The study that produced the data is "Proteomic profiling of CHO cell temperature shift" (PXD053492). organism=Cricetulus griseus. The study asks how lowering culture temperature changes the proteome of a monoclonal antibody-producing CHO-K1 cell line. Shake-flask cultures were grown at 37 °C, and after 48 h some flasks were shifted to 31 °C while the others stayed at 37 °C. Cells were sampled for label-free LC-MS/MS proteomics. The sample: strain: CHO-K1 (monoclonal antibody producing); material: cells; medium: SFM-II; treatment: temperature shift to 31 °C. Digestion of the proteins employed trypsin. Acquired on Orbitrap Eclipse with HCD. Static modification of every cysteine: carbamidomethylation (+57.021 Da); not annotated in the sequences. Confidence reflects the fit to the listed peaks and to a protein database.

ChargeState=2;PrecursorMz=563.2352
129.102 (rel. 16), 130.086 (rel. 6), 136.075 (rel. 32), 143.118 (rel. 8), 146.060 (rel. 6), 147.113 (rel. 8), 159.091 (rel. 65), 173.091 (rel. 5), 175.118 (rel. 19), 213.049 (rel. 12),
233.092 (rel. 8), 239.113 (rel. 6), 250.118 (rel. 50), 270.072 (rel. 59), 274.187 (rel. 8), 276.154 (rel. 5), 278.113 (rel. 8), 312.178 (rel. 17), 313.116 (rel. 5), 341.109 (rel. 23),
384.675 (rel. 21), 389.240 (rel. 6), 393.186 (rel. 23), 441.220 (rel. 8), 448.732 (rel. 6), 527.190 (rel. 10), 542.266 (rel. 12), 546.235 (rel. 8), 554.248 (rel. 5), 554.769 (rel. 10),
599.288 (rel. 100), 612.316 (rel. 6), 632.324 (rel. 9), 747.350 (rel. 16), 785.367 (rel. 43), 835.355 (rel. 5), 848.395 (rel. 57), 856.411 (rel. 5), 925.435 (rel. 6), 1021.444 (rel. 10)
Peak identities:
- y(1), 175.118
- y(2), 312.178
- y(3), 441.220
- y(4), 542.266
- y(5), 599.288
- y(6), 785.367
- y(6)²⁺, 393.186
- y(7), 856.411
- b(2), 213.049
- b(3), 270.072
- b(4), 341.109
- b(5), 527.190
- y(6)-NH3²⁺, 384.675
- a(4), 313.116
- imm. W, 159.091
Match: DN(-17.03)GAWGTEHR - fair, 70%; else another sequence or form - speculative, 30%
Neutral mass: 1124.456 Da